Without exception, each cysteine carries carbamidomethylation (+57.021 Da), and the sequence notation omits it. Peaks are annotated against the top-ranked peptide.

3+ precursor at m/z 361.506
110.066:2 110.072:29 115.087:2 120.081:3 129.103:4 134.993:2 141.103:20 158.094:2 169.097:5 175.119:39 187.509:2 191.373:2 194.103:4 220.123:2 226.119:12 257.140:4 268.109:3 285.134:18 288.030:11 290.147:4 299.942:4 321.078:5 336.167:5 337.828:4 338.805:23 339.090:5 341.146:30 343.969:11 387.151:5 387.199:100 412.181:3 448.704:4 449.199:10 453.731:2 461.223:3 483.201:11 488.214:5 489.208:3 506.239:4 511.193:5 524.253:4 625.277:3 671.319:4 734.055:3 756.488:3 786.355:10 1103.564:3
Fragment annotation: {"175.12": "y1 +R", "290.15": "y2 +D", "387.20": "y3 +P", "194.10": "y3^2", "524.25": "y4 +H", "336.17": "y5^2 +F", "786.36": "y6 +D", "506.24": "y8^2 +PQ", "337.83": "y8^3", "169.10": "b2 +AP", "412.18": "b4 +QD", "158.09": "y1-17", "448.70": "y7-18^2", "449.20": "y7-17^2", "141.10": "a2", "226.12": "int PQ", "257.14": "int FH-28", "285.13": "int FH", "341.15": "int PQD", "488.21": "int PQDF", "625.28": "int PQDFH", "110.07": "imm(H)", "120.08": "imm(F)"}
Proposed sequence: APQDFHPDR
Conf.: 99%
Close rivals: none close
Formula: C47H67N15O15 | Monoisotopic mass: 1081.4941 Da | Cleavages seen: 8 of 8 | Precursor neutral mass: 1081.496 Da | Order not shown by the fragments: none

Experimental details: Source species: Homo sapiens. The data were collected using HCD fragmentation.